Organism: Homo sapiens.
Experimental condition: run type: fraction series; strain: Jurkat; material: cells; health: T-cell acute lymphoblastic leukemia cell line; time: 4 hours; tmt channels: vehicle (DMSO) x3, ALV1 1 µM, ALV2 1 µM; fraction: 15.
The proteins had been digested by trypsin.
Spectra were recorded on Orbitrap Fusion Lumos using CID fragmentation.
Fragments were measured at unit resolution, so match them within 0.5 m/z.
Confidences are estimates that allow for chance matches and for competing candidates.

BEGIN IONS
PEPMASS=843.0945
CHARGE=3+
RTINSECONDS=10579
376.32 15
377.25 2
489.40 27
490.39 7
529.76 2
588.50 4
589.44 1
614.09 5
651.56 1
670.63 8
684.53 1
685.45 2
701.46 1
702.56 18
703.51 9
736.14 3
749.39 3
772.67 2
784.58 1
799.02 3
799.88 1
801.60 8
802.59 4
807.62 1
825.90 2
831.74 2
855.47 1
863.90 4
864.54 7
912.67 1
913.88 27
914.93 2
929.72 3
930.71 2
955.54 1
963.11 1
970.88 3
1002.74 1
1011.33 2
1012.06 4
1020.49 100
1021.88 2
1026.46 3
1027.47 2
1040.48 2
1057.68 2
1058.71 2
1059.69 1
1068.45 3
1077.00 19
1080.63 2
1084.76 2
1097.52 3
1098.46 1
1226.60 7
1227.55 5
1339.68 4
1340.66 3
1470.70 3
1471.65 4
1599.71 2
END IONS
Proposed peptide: NPGVGNGDDEAAELMQQVNVLK(+229.16)
Conf.: firm, 99%
Not ruled out: none
Modifications: a TMT 6/10/11-plex tag on K22
Molecular formula: C103[13C]4H176N29[15N]O38S
Calculated mass: 2526.2587 Da
Matched intensity: 54%
Cleavages seen: 11 of 21
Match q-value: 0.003
Protein: Microtubule-associated protein RP/EB family member 1 (MAPRE1, Q15691)
Residues: 183-204
Species: Homo sapiens
Neutral mass: 2526.262 Da
Stretches of unproven order: N1-A11
Peak identities: 376.32 -> y1, 489.40 -> y2, 588.50 -> y3, 702.56 -> y4, 801.60 -> y5, 929.72 -> y6, 1057.68 -> y7, 1026.46 -> b11, 1097.52 -> b12, 1226.60 -> b13, 614.09 -> b13^2, 1339.68 -> b14, 670.63 -> b14^2, 1470.70 -> b15, 736.14 -> b15^2, 863.90 -> b17^2, 913.88 -> b18^2, 1077.00 -> b21^2, 377.25 -> y1 M+1, 490.39 -> y2 M+1, 589.44 -> y3 M+1, 703.51 -> y4 M+1, 802.59 -> y5 M+1, 930.71 -> y6 M+1, 1027.47 -> b11 M+1, 1098.46 -> b12 M+1, 1227.55 -> b13 M+1, 1340.66 -> b14 M+1